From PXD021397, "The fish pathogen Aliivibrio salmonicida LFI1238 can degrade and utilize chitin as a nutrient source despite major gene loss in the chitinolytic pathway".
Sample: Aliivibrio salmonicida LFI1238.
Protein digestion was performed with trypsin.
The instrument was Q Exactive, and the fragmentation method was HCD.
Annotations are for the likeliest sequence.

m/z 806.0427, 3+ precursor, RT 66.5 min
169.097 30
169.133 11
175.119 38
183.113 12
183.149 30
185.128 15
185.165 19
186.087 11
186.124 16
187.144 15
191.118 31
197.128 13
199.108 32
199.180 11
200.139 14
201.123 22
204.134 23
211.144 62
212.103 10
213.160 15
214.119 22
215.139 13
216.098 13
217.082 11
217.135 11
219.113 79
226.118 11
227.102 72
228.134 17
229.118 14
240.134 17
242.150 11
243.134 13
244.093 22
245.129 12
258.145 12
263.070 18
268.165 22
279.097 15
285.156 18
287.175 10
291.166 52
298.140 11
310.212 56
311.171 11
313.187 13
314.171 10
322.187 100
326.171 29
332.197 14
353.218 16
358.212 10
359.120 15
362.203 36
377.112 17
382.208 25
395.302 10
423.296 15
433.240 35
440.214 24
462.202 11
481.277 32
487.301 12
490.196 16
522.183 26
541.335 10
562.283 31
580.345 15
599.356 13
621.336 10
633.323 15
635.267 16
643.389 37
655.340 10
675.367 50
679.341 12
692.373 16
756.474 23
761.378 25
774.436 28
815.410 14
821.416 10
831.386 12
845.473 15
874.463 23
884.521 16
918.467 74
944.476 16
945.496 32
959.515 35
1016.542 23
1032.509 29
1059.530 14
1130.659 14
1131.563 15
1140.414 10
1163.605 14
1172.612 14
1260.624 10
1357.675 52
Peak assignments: 175.119 = y(1), 945.496 = y(8), 761.378 = y(6), 1016.542 = y(9), 874.463 = y(7), 263.070 = b(2), 377.112 = b(3), 490.196 = b(4), 633.323 = y(5), 1163.605 = y(10), 462.202 = a(4), 358.212 = y(3)-NH3, 1140.414 = b(10)
Top hit: DM(+15.99)NIADYDADLFAAIQEETVR (confidence 90%)
Precursor error: +6.7 ppm
Share of listed intensity explained: 11%
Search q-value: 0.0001
From protein: Serine hydroxymethyltransferase (glyA, B6EHX0)
Location: 5-25
Organism: Aliivibrio salmonicida
Likely also present: YDQDIPLVIPEVNPEALADFR/3 at m/z 805.42, with 279.097 = b(2), 322.187 = y(2), 522.183 = b(4), 621.336 = y(5), 635.267 = b(5), 692.373 = y(6), 821.416 = y(7), 918.467 = y(8), 944.476 = b(8), 1032.509 = y(9), 1260.624 = y(11), 1357.675 = y(12)